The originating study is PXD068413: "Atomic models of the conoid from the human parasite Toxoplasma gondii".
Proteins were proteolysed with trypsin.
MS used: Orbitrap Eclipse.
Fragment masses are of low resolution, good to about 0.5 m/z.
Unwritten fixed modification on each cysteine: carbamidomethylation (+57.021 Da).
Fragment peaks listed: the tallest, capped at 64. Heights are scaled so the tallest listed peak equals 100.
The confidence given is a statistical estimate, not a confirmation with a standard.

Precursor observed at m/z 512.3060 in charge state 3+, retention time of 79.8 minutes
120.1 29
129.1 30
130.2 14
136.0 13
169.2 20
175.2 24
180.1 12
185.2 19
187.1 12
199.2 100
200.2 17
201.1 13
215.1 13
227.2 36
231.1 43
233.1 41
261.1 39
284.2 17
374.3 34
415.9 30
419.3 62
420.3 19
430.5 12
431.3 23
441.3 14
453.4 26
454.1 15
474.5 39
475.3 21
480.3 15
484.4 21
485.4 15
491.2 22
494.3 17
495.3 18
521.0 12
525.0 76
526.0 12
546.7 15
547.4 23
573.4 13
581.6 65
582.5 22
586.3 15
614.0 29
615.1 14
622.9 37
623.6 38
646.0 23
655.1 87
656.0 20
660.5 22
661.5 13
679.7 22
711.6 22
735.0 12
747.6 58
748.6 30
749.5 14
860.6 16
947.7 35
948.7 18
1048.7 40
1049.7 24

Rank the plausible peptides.
LLM(ox)LTSLSLKPFR - firm

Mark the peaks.
120.1: Imm-F, 175.2: y1, 199.2: a2, 227.2: b2, 374.3: b3 or y6 2+, 419.3: y3, 420.3: y3 M+1, 474.5: y8 2+, 525.0: y9 2+, 547.4: y4, 581.6: y10 2+, 646.0: y11-H2O 2+, 655.1: y11 2+, 660.5: y5, 711.6: y12 2+, 747.6: y6, 748.6: y6 M+1, 860.6: y7, 947.7: y8, 948.7: y8 M+1, 1048.7: y9, 1049.7: y9 M+1

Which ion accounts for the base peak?
The signal at m/z 199.2 corresponds to a2, namely the first 2 residues (LL), charge 1+, minus CO.

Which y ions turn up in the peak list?
y1, y3, y4, y5, y6, y7, y8, y9, y10, y11 and y12.